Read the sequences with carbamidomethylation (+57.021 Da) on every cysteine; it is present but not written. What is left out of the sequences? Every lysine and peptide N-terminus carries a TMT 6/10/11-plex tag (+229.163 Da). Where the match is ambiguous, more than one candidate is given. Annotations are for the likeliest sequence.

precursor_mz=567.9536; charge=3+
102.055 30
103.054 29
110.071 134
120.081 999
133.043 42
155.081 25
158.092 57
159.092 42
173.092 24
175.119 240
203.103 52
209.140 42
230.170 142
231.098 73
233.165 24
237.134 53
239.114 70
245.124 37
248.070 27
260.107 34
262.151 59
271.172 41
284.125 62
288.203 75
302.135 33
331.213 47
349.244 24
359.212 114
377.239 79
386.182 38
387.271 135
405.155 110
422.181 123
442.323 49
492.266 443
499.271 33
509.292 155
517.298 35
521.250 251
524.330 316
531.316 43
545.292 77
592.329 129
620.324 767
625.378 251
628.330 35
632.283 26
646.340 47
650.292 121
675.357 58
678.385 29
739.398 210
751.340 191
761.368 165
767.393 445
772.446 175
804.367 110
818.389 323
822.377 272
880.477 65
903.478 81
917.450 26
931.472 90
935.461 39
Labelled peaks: {"120.08": "imm F", "620.32": "b3", "767.39": "b4", "492.27": "b2", "822.38": "y7", "521.25": "y4", "175.12": "y1", "739.40": "a4", "751.34": "y6", "230.17": "cleaved tag", "592.33": "a3", "422.18": "y3", "650.29": "y5", "804.37": "y7-18", "405.16": "y3-17", "377.24": "b1", "231.10": "TE internal", "880.48": "b5", "284.13": "ATE-18 internal", "262.15": "y2", "158.09": "y1-17", "203.10": "TE-28 internal", "133.04": "imm C(cam)", "935.46": "y8", "245.12": "y2-17", "260.11": "VC internal", "302.14": "ATE internal", "102.06": "imm E", "248.07": "CS internal", "917.45": "y8-18", "632.28": "y5-18", "155.08": "AT-18 internal", "173.09": "AT internal", "349.24": "a1"}
First choice: FDQFLATEVCSR
How sure: near certain
PTMs: only the fixed ones
Formula: C72[13C]4H117N18[15N]O23S
Theoretical neutral mass: 1700.8395 Da
Explained intensity: 66%
Termini: one end was not made by the enzyme
Residues the ladder does not order: none

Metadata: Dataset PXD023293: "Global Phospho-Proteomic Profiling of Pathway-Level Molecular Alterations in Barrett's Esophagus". This one is from Homo sapiens. Conditions of this sample: material: esophageal biopsy; multiplexed: Barrett's esophagus, paired adjacent normal and non-Barrett's control biopsies. Digestion protease: trypsin. Data acquired on Q Exactive HF-X. Charge deconvolution was applied to those fragments whose charge was readable.